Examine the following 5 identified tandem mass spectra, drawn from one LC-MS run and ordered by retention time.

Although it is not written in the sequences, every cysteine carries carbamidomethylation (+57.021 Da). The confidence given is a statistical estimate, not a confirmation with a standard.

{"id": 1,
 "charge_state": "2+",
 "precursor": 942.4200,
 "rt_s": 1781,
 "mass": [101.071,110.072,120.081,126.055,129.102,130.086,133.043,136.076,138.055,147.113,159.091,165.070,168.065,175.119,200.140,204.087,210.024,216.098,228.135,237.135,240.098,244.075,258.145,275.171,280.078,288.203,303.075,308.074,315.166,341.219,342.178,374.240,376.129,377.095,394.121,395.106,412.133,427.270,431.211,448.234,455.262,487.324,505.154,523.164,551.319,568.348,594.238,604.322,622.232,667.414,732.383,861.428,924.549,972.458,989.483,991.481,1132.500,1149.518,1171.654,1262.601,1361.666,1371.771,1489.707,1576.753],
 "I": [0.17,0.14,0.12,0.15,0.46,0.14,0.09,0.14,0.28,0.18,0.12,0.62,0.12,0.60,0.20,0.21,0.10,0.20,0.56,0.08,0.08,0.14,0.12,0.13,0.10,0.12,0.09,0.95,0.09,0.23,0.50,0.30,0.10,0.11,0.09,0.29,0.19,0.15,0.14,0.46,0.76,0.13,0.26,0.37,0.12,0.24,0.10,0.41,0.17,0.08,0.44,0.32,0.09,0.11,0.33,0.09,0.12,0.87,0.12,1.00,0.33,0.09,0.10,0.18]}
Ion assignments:
- y1+ +R, 175.119
- y2+ +I, 288.203
- y3+ +C, 448.234
- y5+ +GV, 604.322
- y6+ +Q, 732.383
- y7+ +E, 861.428
- y8+ +Q, 989.483
- y9+ +C, 1149.518
- y10+ +L, 1262.601
- y11+ +V, 1361.666
- y13+ +SQ, 1576.753
- b2+ +M[+15.9949]C, 308.074
- b3+ +S, 395.106
- b4+ +Q, 523.164
- b5+ +V, 622.232
- y8-NH3+, 972.458
- b2-CH4SO+, 244.075
- b3-H2O+, 377.095
- b4-H2O+, 505.154
- a2+, 280.078
- a5+, 594.238
- internal QV-CO, 200.140
- internal SQ, 216.098
- internal QV, 228.135
- internal SQV, 315.166
- internal QVL, 341.219
- internal CSQ, 376.129
- imm(Q), 101.071
- imm(C(cam)), 133.043
Call: M[+15.9949]CSQVLCQEQGVCIR [high]
Modifications: oxidation on M1
Observed mass: 1882.825 Da
Residues the ladder does not order: M1-C2, G11-V12

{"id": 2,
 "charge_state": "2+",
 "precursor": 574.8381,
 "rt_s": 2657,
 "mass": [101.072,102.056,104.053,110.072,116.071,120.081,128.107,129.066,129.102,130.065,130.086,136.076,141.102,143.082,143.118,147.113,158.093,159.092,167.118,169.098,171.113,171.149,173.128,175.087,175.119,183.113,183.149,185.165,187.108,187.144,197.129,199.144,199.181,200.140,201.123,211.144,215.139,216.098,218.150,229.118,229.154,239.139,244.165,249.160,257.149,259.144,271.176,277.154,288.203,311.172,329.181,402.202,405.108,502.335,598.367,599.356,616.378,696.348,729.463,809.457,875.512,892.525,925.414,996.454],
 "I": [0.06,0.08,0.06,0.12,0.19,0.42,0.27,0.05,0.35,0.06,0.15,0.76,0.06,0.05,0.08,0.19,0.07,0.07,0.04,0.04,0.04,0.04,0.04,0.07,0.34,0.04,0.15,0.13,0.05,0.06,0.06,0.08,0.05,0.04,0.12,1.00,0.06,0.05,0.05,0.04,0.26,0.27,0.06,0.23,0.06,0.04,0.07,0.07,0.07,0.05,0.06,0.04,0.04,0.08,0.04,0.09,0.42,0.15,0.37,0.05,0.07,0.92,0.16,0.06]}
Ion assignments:
- y1+ +R, 175.119
- y2+ +L, 288.203
- y4+ +TL, 502.335
- y5+ +N, 616.378
- y6+ +L, 729.463
- y7+ +Y, 892.525
- b2+ +[+42.0106]-TI, 257.149
- y1-NH3+, 158.093
- y2-NH3+, 271.176
- y5-H2O+, 598.367
- y5-NH3+, 599.356
- b2-H2O+, 239.139
- b3-H2O+, 402.202
- a1+, 116.071
- a2+, 229.154
- internal TL-CO, 187.144
- internal TL-H2O, 197.129
- internal TL, 215.139
- internal NT, 216.098
- internal IY-CO, 249.160
- internal IY, 277.154
- internal LNT-H2O, 311.172
- internal LNT, 329.181
- imm(Y), 136.076
Call: [+42.0106]-TIYLNTLLR [high]
Modifications: acetylation on the N-terminus
Observed mass: 1147.662 Da
Residues the ladder does not order: T1-I2, T6-L7

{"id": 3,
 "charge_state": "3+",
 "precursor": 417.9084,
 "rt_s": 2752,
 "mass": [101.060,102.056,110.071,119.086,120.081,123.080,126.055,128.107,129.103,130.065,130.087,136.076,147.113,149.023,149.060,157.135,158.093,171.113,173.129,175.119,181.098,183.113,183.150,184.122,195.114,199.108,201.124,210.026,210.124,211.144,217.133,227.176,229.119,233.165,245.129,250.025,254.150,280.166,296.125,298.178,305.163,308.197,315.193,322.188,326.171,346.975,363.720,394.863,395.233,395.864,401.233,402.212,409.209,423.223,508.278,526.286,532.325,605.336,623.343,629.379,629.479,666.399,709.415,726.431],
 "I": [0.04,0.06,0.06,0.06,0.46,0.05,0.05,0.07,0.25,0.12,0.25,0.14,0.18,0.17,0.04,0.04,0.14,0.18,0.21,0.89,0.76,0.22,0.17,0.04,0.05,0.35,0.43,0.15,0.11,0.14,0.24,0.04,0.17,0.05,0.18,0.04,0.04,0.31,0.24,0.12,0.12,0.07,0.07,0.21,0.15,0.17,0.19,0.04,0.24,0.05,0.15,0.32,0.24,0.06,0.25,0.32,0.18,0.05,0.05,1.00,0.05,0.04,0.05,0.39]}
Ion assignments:
- y1+ +R, 175.119
- y2+ +F, 322.188
- y3++ +P, 210.124
- y4+ +L, 532.325
- y5+ +P, 629.379
- y5++, 315.193
- y6+ +P, 726.431
- y6++, 363.720
- b2+ +LD, 229.119
- b3+ +P, 326.171
- b5+ +TV, 526.286
- b6+ +P, 623.343
- y1-NH3+, 158.093
- y2-NH3+, 305.163
- y3-H2O+, 401.233
- y3-NH3+, 402.212
- b4-H2O+, 409.209
- b5-H2O+, 508.278
- b6-H2O+, 605.336
- a2+, 201.124
- a3+, 298.178
- internal PT-CO, 171.113
- internal PT-H2O, 181.098
- internal PL-CO, 183.150
- internal PP, 195.114
- internal PT, 199.108
- internal PL, 211.144
- internal PF-CO, 217.133
- internal PF, 245.129
- internal PPL, 308.197
- internal PTVP, 395.233
- imm(F), 120.081
Call: LDPTVPPLPFR [high]
Modifications: none
Observed mass: 1250.703 Da
Residues the ladder does not order: L1-D2, T4-V5

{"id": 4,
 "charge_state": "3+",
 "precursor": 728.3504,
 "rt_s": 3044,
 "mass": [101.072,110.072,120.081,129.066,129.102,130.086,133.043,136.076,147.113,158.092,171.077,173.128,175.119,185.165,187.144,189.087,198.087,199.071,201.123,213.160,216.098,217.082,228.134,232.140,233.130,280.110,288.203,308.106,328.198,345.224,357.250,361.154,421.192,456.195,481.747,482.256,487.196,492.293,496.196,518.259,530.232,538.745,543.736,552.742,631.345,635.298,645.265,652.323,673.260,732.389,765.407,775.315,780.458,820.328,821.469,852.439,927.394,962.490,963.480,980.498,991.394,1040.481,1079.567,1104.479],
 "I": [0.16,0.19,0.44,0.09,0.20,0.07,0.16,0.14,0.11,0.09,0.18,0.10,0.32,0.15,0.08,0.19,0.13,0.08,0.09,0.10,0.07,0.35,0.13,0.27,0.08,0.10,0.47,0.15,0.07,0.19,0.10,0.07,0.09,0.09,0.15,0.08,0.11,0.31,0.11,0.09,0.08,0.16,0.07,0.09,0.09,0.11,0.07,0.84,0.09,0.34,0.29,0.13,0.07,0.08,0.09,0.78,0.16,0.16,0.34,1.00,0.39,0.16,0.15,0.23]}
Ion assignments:
- y1+ +R, 175.119
- y2+ +G, 232.140
- y3+ +L, 345.224
- y4+ +F, 492.293
- y5+ +C, 652.323
- y6+ +I, 765.407
- y7+ +S, 852.439
- y8+ +Q, 980.498
- y9+ +V, 1079.567
- b2+ +TD, 217.082
- b6+, 673.260
- b7+ +F, 820.328
- b9+ +GN, 991.394
- b9++, 496.196
- b10+ +L, 1104.479
- b10++, 552.742
- y1-NH3+, 158.092
- y3-NH3+, 328.198
- y5-NH3+, 635.298
- y8-H2O+, 962.490
- y8-H2O++, 481.747
- b2-H2O+, 199.071
- b9-CH4SO+, 927.394
- b9-H2O++, 487.196
- b10-CH4SO+, 1040.481
- b10-H2O++, 543.736
- a2+, 189.087
- a6+, 645.265
- internal SI-CO, 173.128
- internal LV-CO, 185.165
- internal QS-H2O, 198.087
- internal SI, 201.123
- internal LV, 213.160
- internal QS, 216.098
- internal NL, 228.134
- internal CF-CO, 280.110
- internal CF, 308.106
- internal SIC, 361.154
- internal ICF, 421.192
- internal HFGN, 456.195
- imm(Q), 101.072
- imm(H), 110.072
- imm(F), 120.081
- imm(C(cam)), 133.043
Call: TDTAM[+15.9949]HFGNLVQSICFLGR [high]
Modifications: oxidation on M5
Observed mass: 2182.029 Da
Residues the ladder does not order: T1-D2, T3-H6, G8-N9

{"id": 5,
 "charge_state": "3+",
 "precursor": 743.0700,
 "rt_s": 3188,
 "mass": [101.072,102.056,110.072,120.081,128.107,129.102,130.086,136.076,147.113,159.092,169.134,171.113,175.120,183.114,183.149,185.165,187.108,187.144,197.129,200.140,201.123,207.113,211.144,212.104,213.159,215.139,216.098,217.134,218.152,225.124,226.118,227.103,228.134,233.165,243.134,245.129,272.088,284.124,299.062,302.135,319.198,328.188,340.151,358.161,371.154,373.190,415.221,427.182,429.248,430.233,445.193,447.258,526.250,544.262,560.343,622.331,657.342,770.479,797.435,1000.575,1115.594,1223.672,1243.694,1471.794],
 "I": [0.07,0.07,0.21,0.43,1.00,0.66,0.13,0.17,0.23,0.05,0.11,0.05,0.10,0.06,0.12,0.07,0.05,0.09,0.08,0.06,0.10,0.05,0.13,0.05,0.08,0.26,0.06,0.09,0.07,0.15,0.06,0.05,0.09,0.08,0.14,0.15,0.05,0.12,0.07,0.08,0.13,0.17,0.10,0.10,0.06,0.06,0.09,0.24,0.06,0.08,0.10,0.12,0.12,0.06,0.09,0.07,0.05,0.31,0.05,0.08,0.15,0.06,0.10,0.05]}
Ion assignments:
- y1+ +K, 147.113
- y2+ +A, 218.152
- y3+ +T, 319.198
- y4+ +Q, 447.258
- y5+ +I, 560.343
- y7+ +PL, 770.479
- y9+ +TE, 1000.575
- y10+ +D, 1115.594
- y11+ +K, 1243.694
- y13+ +DI, 1471.794
- b2+ +[+42.0106]-IS, 243.134
- b3+ +D, 358.161
- b4+ +S, 445.193
- b5+ +V, 544.262
- b6+ +L, 657.342
- y1-H2O+, 129.102
- y1-NH3+, 130.086
- y2-H2O+, 200.140
- y2-NH3+, 201.123
- y4-H2O+, 429.248
- y4-NH3+, 430.233
- b2-H2O+, 225.124
- b3-H2O+, 340.151
- b4-H2O+, 427.182
- b5-H2O+, 526.250
- a1+, 128.107
- a2+, 215.139
- internal PL-CO, 183.149
- internal VL-CO, 185.165
- internal SV, 187.108
- internal PL, 211.144
- internal VL, 213.159
- internal EP, 227.103
- internal DSV-H2O, 284.124
- internal DSV, 302.135
- internal LVD, 328.188
- internal DSVL, 415.221
- imm(Q), 101.072
- imm(E), 102.056
Call: [+42.0106]-ISDSVLVDIKDTEPLIQTAK [fairly high]
Modifications: acetylation on the N-terminus
Observed mass: 2226.188 Da
Residues the ladder does not order: I1-S2, D8-I9, T12-E13, P14-L15

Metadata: The sample was taken from Homo sapiens. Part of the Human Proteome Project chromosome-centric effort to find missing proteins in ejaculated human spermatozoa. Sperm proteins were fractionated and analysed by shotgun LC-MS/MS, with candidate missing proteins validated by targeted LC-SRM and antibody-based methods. For digestion, trypsin was used. The fragments were produced by HCD.